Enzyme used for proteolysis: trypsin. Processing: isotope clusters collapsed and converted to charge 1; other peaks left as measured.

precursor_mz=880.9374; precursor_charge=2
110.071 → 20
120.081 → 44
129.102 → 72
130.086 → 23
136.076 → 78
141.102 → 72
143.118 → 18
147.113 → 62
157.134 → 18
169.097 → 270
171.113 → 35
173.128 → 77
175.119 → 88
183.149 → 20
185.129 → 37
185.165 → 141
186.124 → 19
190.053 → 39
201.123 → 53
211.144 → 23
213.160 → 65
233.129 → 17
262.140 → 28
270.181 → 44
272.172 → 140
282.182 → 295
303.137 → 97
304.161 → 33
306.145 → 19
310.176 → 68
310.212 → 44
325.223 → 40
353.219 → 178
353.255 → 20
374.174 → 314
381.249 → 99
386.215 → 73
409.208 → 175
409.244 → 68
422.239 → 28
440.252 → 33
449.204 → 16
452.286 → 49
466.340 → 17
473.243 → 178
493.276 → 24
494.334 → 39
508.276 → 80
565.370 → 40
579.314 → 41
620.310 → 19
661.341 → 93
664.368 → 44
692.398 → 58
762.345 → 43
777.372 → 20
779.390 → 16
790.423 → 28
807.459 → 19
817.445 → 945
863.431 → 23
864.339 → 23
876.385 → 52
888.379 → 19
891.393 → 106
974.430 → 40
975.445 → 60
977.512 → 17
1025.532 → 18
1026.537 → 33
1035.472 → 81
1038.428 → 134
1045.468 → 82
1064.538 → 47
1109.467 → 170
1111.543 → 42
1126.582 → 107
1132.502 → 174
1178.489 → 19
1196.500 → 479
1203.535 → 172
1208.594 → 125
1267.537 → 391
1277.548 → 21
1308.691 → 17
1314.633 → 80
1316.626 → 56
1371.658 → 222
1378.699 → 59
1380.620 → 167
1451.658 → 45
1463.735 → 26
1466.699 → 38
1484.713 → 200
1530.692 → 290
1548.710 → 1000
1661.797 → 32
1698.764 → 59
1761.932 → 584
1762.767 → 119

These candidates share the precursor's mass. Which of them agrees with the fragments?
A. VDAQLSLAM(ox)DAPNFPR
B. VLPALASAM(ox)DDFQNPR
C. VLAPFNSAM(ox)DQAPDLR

Candidate B. b and y ions matched: 3 for A, 18 for B and 6 for C.

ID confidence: 0.99
Marked peaks: 1548.710: y14, 1196.500: y10, 1267.537: y11, 282.182: int. LPA, 1530.692: y14-H2O, 1484.713: y14-CH4SO, 353.219: int. PALA, 1132.502: y10-CH4SO, 1203.535: y11-CH4SO, 1109.467: y9, 1380.620: y12, 185.165: a2, 272.172: y2, 1038.428: y8, 891.393: y7, 381.249: b4, 661.341: y5, 175.119: y1, 1045.468: y9-CH4SO, 386.215: y3, 213.160: b2, 1316.626: y12-CH4SO, 1451.658: y13, 310.212: b3, 120.081: immonium F, 974.430: y8-CH4SO, 565.370: b6, 494.334: b5, 440.252: int. PALAS, 1661.797: y15, 353.255: a4, 1178.489: y10-H2O, 466.340: a5